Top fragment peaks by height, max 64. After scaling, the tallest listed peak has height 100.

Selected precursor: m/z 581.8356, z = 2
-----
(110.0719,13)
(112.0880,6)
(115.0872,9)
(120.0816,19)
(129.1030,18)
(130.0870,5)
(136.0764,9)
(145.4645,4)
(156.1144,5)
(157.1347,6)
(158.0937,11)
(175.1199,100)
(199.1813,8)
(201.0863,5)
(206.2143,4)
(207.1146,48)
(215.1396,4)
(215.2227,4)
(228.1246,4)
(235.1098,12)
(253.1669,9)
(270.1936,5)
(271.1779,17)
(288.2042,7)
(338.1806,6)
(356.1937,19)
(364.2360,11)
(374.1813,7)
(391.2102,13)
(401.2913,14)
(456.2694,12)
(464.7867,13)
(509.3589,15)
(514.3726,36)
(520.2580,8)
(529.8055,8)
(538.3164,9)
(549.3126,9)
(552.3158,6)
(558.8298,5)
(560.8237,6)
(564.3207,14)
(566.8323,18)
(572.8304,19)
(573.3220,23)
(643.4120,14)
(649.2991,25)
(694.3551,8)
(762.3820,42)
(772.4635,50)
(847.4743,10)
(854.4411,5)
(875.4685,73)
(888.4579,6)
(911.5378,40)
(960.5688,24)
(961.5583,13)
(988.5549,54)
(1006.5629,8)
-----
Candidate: SFREEILIR
P(correct): 0.99
Mods: none | Error: +5.2 ppm | Bond coverage: 8 of 8 | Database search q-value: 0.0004 | Precursor neutral mass: 1161.657 Da | Order not fixed by the main ion series: none
Explained peaks:
-----
(110.0719,13) [n/a]
(112.0880,6) [immonium R-17]
(115.0872,9) [n/a]
(120.0816,19) [immonium F]
(129.1030,18) [n/a]
(130.0870,5) [n/a]
(136.0764,9) [n/a]
(145.4645,4) [n/a]
(156.1144,5) [n/a]
(157.1347,6) [n/a]
(158.0937,11) [y1-17]
(175.1199,100) [y1]
(199.1813,8) [n/a]
(201.0863,5) [n/a]
(206.2143,4) [n/a]
(207.1146,48) [a2]
(215.1396,4) [n/a]
(215.2227,4) [n/a]
(228.1246,4) [n/a]
(235.1098,12) [b2]
(253.1669,9) [n/a]
(270.1936,5) [y2-18]
(271.1779,17) [y2-17]
(288.2042,7) [y2]
(338.1806,6) [n/a]
(356.1937,19) [n/a]
(364.2360,11) [n/a]
(374.1813,7) [b3-17]
(391.2102,13) [b3]
(401.2913,14) [y3]
(456.2694,12) [y7-17^2]
(464.7867,13) [y7^2]
(509.3589,15) [n/a]
(514.3726,36) [y4]
(520.2580,8) [b4]
(529.8055,8) [y8-17^2]
(538.3164,9) [y8^2]
(549.3126,9) [n/a]
(552.3158,6) [n/a]
(558.8298,5) [n/a]
(560.8237,6) [n/a]
(564.3207,14) [n/a]
(566.8323,18) [n/a]
(572.8304,19) [p-18^2]
(573.3220,23) [p-17^2]
(643.4120,14) [y5]
(649.2991,25) [b5]
(694.3551,8) [n/a]
(762.3820,42) [b6]
(772.4635,50) [y6]
(847.4743,10) [a7]
(854.4411,5) [n/a]
(875.4685,73) [b7]
(888.4579,6) [n/a]
(911.5378,40) [y7-17]
(960.5688,24) [n/a]
(961.5583,13) [n/a]
(988.5549,54) [b8]
(1006.5629,8) [n/a]
-----

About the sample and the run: The sample under study is from Desulfofundulus sp. TPOSR. Sample details: strain: TPOSR (DSM 110707); genome: GCF_011393055.1; material: cells; treatment: methanol (20 mM) as electron donor; time: mid-exponential phase. enzyme=trypsin. Setup: Orbitrap Exploris 480, HCD.